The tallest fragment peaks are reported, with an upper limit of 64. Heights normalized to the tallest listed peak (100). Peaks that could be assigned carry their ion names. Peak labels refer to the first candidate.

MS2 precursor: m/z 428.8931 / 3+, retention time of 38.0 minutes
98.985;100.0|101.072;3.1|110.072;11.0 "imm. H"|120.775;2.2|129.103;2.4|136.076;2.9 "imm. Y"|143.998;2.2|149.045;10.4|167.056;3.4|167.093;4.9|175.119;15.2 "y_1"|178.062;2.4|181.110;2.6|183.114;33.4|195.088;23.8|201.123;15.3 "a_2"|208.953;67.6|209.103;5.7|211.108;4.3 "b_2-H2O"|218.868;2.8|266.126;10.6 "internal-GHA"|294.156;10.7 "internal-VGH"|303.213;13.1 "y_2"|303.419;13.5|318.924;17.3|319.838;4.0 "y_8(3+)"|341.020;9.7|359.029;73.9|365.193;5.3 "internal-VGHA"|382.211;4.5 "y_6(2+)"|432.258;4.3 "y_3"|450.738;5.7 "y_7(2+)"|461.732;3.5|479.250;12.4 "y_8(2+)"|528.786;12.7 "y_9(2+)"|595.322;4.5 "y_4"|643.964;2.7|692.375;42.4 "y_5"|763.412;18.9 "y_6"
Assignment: EVVGHAPYEKR
Confidence: 0.99
Not ruled out: none in contention
Elemental formula: C57H89N17O17; Mass error: -3.7 ppm; Matched intensity: 34%; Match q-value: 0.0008; Protein's organism: Drosophila virilis; Precursor neutral mass: 1283.657 Da; Stretches of unproven order: E1-V2

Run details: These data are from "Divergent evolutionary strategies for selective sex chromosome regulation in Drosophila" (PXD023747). Derived from Drosophila virilis. Enzyme used for proteolysis: trypsin. These are HCD spectra acquired on Q Exactive HF.